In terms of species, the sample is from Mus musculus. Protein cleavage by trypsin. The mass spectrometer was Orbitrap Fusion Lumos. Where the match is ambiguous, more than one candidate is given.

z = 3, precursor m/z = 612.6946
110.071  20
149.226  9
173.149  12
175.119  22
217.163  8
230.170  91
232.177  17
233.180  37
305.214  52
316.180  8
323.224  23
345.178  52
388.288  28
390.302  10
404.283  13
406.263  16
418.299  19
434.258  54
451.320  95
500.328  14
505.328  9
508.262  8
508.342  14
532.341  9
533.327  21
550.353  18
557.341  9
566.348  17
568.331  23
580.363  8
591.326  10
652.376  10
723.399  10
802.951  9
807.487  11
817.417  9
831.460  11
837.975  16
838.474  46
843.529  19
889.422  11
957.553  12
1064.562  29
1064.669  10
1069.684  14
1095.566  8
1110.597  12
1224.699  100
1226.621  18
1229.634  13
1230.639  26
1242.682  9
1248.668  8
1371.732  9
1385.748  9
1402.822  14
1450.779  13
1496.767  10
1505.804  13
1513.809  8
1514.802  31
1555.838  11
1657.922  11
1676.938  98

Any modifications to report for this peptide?
Yes. To report: a TMTpro tag on the N-terminus, oxidation to kynurenine on W3, a TMTpro tag on K5 and a TMTpro tag on K7.

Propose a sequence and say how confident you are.
(+304.21)-EVW(+3.99)DK(+304.21)DK(+304.21)
P(correct): 90%

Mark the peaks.
305.214 = tag ion | 406.263 = a1 | 434.258 = b1 | 451.320 = y1 | 505.328 = a2 | 533.327 = b2 | 557.341 = y4++ | 566.348 = y2 | 652.376 = y5++ | 723.399 = b3 | 1385.748 = b6 | 1402.822 = y6

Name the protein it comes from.
Nebulin (Neb, A0A571BF58), residues 4664 to 4670.

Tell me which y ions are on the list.
y1, y2, y4, y5 and y6.